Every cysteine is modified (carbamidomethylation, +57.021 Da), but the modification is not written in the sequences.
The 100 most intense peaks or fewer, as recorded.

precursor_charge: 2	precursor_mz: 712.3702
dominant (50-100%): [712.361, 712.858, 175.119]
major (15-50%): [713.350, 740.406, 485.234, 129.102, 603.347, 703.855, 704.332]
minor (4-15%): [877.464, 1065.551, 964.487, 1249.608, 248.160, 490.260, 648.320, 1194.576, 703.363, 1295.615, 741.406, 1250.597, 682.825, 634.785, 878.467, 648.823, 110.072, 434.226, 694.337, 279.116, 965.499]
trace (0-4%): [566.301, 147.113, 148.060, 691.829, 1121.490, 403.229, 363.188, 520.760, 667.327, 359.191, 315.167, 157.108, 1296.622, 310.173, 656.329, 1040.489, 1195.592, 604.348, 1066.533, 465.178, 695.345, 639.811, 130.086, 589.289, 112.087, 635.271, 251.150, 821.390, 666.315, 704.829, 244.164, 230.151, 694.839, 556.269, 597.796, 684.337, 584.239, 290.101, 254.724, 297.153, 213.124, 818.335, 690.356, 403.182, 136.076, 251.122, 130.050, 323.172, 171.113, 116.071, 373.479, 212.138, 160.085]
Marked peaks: 175.119: y1 +R, 403.229: y3 +LD, 490.260: y4 +S, 603.347: y5 +L, 740.406: y6 +H, 877.464: y7 +H, 964.487: y8 +S, 1065.551: y9 +T, 1194.576: y10 +E, 597.796: y10++, 1295.615: y11 +T, 648.320: y11++, 230.151: b2 +KT, 359.191: b3 +E, 684.337: b6 +TSH, 821.390: b7 +H, 1249.608: b11, 157.108: y1-H2O, 589.289: y10-NH3++, 639.811: y11-NH3++, 212.138: b2-H2O, 213.124: b2-NH3, 666.315: b6-H2O, 703.363: prec-H2O++, 703.855: prec-NH3++, 251.150: internal HL, 110.072: imm H, 112.087: imm R-NH3, 604.348: y5 M+1, 648.823: y11++ M+1, 741.406: y6 M+1, 878.467: y7 M+1, 965.499: y8 M+1, 1296.622: y11 M+1
Leading candidate: KTETSHHLSLDR (prob. 0.99)
Formula: C59H98N20O21 | Calculated monoisotopic mass: 1422.7215 Da | Precursor mass error: +3.0 ppm | Matched intensity: 42% | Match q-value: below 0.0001 | Precursor neutral mass: 1422.726 Da

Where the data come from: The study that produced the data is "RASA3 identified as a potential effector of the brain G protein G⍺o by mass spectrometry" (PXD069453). The sample comes from Mus musculus. The sample: material: whole brain lysate immunoprecipitate; treatment: anti-Gαo IP, GTPγS; dose: 100 µM nucleotide; extract: gel plug in-gel tryptic digest. Digest: trypsin. Fragmentation was carried out by HCD, with Q Exactive Plus as the instrument.